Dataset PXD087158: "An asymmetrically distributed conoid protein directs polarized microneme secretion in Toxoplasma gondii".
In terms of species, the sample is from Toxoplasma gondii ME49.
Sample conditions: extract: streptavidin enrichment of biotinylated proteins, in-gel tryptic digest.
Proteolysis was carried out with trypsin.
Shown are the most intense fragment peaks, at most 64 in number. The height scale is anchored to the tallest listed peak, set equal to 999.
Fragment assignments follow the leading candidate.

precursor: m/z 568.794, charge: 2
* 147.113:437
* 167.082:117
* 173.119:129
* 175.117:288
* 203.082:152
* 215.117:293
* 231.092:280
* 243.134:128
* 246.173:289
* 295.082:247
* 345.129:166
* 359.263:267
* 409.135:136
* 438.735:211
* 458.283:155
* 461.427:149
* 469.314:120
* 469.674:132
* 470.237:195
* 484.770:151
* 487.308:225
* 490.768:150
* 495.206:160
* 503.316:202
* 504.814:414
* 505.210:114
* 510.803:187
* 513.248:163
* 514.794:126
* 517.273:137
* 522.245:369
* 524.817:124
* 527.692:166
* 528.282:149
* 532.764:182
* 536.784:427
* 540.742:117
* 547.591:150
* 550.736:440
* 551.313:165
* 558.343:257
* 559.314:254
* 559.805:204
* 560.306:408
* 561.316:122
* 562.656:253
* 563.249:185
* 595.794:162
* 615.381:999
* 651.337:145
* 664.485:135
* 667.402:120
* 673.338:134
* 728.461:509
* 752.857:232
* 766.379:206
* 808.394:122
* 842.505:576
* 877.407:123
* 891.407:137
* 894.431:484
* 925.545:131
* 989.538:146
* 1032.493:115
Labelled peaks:
m/z 147.11: y1
m/z 359.26: y3
m/z 615.38: y6
m/z 728.46: y7
m/z 842.51: y8
m/z 989.54: y9
m/z 295.08: b2
m/z 891.41: b8
m/z 469.31: y4-H2O
m/z 925.55: y9-CH4SO
Proposed peptide: M(+15.99)M(+15.99)NLGAQLVK [99%]
Modified residues: oxidation on M1 and oxidation on M2
Calculated mass: 1135.5730 Da
Matched intensity: 25%
Bonds covered: 7 of 9